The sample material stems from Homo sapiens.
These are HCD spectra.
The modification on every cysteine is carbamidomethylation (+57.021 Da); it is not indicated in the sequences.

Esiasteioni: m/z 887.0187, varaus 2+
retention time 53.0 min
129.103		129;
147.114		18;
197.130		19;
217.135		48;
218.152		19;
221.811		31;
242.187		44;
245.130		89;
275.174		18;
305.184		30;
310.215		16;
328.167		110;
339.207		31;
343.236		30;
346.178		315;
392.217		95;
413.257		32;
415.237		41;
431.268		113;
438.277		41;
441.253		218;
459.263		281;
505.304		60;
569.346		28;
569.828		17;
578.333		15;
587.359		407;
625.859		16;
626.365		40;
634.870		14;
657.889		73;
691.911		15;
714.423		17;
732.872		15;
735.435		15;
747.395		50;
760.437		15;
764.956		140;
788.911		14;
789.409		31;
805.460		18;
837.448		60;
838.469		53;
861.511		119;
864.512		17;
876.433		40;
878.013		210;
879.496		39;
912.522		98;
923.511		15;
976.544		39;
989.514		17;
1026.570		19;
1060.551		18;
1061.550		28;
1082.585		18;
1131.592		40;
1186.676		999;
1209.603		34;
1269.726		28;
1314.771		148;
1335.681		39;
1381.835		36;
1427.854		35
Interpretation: PFTIKPLDAATIISSAK
Match probability: 0.99
Alternative assignments: none close
Chemical formula: C82H137N19O24; Calculated mass: 1772.0084 Da; Backbone bonds with an ion: 12 of 16; Protein: Transketolase-like protein 2 (TKTL2, Q9H0I9); Location: 538-554; Species: Homo sapiens; Order taken from the database: P1-F2, P6-L7, A9-T11
What each peak is: y1-H2O 129.103, y1 147.114, a2 217.135, y2 218.152, internal-IK 242.187, b2 245.130, y3 305.184, b3-H2O 328.167, internal-TIK 343.236, b3 346.178, y4 392.217, a4 431.268, b4-H2O 441.253, b4 459.263, y5 505.304, b5-H2O 569.346, b11(2+) 578.333, b5 587.359, b12-H2O(2+) 625.859, b12(2+) 634.870, y13(2+) 657.889, y15(2+) 764.956, b16-NH3(2+) 805.460, y9 861.511, precursor-H2O(2+) 878.013, b8 912.522, y10 976.544, y12 1186.676, y13 1314.771, y14 1427.854